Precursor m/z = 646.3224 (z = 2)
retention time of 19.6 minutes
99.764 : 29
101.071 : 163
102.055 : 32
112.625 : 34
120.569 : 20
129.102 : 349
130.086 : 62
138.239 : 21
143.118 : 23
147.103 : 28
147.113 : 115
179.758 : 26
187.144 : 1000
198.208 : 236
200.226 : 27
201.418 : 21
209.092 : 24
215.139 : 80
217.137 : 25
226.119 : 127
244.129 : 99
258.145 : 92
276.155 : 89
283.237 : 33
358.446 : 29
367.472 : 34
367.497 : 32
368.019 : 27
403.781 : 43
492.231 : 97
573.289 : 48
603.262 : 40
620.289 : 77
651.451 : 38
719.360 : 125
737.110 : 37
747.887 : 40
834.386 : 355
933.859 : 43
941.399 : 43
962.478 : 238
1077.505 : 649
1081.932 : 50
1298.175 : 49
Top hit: TIDKDVQSEEK
ID confidence: 99%
Precursor error: -0.1 ppm
Bond coverage: 8 of 10
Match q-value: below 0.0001
Residues the ladder does not order: T1-I2, S8-E9
Ion assignments: {"imm(Q)": 101.071, "imm(E)": 102.055, "y1-H2O": 129.102, "y1-NH3": 130.086, "y1": 147.113, "a2": 187.144, "b2": 215.139, "DK internal": 244.129, "y2-H2O": 258.145, "y2": 276.155, "y4": 492.231, "b5": 573.289, "y5-NH3": 603.262, "y5": 620.289, "y6": 719.360, "y7": 834.386, "y8": 962.478, "y9": 1077.505}

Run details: The biological material was derived from Schistosoma mansoni. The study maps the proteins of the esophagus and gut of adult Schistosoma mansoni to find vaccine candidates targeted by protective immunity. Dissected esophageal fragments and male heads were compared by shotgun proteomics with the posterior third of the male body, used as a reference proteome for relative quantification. Recorded for this sample: material: esophageal fragment; time: adult, 45 days after mouse infection. enzyme=trypsin.